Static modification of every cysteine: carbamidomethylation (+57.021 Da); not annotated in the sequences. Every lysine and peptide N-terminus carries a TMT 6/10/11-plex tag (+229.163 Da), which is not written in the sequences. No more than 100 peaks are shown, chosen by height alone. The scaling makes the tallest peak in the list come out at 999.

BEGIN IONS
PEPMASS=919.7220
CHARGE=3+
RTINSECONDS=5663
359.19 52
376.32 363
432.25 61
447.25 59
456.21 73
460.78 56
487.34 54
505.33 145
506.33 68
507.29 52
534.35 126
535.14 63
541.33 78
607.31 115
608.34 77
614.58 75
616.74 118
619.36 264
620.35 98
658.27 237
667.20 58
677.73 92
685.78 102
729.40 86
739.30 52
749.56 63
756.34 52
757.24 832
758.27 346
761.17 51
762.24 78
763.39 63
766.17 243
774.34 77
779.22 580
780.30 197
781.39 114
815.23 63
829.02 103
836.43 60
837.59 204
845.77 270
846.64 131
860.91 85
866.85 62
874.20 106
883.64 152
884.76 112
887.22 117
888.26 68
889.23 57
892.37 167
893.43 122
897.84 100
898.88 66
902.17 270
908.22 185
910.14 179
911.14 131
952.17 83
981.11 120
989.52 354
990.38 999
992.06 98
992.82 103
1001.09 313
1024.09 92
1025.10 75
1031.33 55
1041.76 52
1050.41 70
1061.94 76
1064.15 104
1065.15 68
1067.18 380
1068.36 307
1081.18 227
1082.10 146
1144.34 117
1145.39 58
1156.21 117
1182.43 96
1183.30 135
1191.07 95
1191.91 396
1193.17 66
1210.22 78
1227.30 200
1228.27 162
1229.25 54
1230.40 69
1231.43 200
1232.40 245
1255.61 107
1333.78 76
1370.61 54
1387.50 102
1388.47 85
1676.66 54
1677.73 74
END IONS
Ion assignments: {"359.19": "y1-NH3", "376.32": "y1", "432.25": "b2", "505.33": "y2", "534.35": "b7²⁺", "541.33": "y7²⁺", "619.36": "y3", "620.35": "y3 13C", "658.27": "b4", "685.78": "y9²⁺", "739.30": "b5-H2O", "757.24": "b5", "758.27": "b5 13C", "761.17": "y4-H2O", "762.24": "y4-NH3", "766.17": "y10²⁺", "774.34": "b10²⁺", "779.22": "y4", "780.30": "y4 13C", "845.77": "y11²⁺", "892.37": "a6 or y5-H2O", "910.14": "y5", "911.14": "y5 13C", "990.38": "b14²⁺", "1001.09": "y13²⁺", "1024.09": "y6", "1025.10": "y6 13C", "1067.18": "b7", "1068.36": "b7 13C", "1081.18": "y7", "1082.10": "y7 13C", "1182.43": "b17-H2O²⁺", "1191.91": "b17²⁺", "1227.30": "b8", "1228.27": "b8 13C", "1370.61": "y9", "1387.50": "b9", "1388.47": "b9 13C", "1676.66": "b11"}
Top hit: DSPEVYFCCCEGNMCNEK (very strong)
Elemental formula: C107[13C]8H175N27[15N]2O39S5
Calculated monoisotopic mass: 2756.1415 Da
Backbone bonds with an ion: 14 of 17
From protein: Activin receptor type-2A (ACVR2A, P27037)
Residues: 96-113
Observed mass: 2756.144 Da
Stretches of unproven order: D1-S2, P3-E4, Y6-F7

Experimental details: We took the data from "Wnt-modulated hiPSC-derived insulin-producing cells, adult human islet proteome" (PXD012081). The sample material stems from Homo sapiens. Sample details: run type: fraction series; material: hiPSC-derived pancreatic endocrine cells and adult pancreatic islets (mixed in TMT pool); extract: basic pH reversed-phase peptide fraction. Proteins were digested with trypsin. Precursors were fragmented using CID; instrument: Orbitrap Fusion. The fragment scans are low resolution (about ±0.5 m/z).